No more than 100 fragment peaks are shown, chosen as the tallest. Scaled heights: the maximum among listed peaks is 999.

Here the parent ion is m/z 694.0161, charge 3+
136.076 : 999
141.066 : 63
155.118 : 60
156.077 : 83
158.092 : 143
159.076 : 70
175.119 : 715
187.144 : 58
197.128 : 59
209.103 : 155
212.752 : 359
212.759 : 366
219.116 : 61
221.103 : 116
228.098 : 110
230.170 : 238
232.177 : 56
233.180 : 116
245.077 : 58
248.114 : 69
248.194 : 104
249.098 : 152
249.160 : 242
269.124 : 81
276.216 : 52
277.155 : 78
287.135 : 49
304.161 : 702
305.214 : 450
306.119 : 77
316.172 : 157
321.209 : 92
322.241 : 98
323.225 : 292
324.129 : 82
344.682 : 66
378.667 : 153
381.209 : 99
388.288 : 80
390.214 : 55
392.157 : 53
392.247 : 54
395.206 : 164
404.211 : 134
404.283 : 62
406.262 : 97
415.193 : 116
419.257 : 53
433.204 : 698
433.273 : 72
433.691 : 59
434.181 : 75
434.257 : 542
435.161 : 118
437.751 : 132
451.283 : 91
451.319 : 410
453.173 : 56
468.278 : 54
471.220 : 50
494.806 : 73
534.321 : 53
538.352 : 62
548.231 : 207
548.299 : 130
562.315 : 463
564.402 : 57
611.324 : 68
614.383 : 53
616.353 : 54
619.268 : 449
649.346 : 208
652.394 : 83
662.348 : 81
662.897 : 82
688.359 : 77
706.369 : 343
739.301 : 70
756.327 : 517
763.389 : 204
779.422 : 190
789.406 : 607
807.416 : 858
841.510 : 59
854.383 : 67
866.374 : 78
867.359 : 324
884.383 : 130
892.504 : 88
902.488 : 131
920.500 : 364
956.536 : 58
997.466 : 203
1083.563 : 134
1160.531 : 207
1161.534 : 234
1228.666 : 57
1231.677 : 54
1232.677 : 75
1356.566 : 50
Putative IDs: {"(tmtpro)-EQSGTIYLQHADEER": 0.99}
Modified residues: a TMTpro tag on the N-terminus | Calculated mass: 2079.0194 Da | Taxon: Rattus norvegicus | Measured neutral mass: 2079.026 Da | Order not fixed by the main ion series: none
Assignments: imm. Y 136.08 | internal GT-H2O 141.07 | y1-NH3 158.09 | internal GT 159.08 | y1 175.12 | internal HA 209.10 | internal DE 245.08 | internal IY-CO 249.16 | internal IY 277.16 | y2-NH3 287.14 | y2 304.16 | whole tag 305.21 | internal HAD 324.13 | y6 2+ 378.67 | a1 406.26 | y3-H2O 415.19 | y3 433.20 | y7-H2O 2+ 433.69 | y7-NH3 2+ 434.18 | b1 434.26 | internal HADE 453.17 | a2 534.32 | y4 548.23 | b2 562.32 | y5 619.27 | b3 649.35 | b4-H2O 688.36 | b4 706.37 | y6-NH3 739.30 | y6 756.33 | a5 779.42 | b5-H2O 789.41 | b5 807.42 | y7-H2O 866.37 | y7-NH3 867.36 | y7 884.38 | a6 892.50 | b6-H2O 902.49 | b6 920.50 | y8 997.47 | b7 1083.56 | y9 1160.53 | y9 13C 1161.53

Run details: The sample was taken from Rattus norvegicus. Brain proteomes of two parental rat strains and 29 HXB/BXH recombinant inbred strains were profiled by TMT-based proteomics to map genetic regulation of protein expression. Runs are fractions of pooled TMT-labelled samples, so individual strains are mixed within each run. Conditions of this sample: material: whole brain. The protein sample was treated with trypsin for digestion. Mass spectrometer: Orbitrap Fusion. Fragmentation method: HCD.